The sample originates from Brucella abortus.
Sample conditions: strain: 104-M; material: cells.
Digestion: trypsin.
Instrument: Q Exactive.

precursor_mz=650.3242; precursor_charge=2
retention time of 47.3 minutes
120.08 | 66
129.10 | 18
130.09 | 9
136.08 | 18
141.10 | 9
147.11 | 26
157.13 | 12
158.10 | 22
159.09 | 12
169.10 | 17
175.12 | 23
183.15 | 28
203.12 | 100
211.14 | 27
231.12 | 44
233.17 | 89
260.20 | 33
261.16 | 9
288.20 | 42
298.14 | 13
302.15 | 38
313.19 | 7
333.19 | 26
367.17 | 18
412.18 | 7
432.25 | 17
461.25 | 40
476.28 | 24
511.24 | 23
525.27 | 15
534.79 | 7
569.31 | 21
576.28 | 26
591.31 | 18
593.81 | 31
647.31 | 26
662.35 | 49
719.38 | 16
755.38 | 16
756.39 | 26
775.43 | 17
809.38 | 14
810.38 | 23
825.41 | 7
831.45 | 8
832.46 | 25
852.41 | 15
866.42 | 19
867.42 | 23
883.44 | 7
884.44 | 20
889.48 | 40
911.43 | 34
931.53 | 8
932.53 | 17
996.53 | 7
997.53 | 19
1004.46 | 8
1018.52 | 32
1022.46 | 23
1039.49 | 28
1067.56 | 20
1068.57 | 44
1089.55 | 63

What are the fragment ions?
147.11 = y(1), 333.19 = y(2), 461.25 = y(4), 576.28 = y(5), 647.31 = y(6), 810.38 = y(7), 911.43 = y(8), 1039.49 = y(9), 261.16 = b(2), 129.10 = y(1)-H2O, 130.09 = y(1)-NH3, 1022.46 = y(9)-NH3, 511.24 = y(9)-H2O 2+, 233.17 = a(2), 120.08 = immonium F, 136.08 = immonium Y, 159.09 = immonium W

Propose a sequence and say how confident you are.
1. FIQTYAN(deam)GAWK (secure, 99%)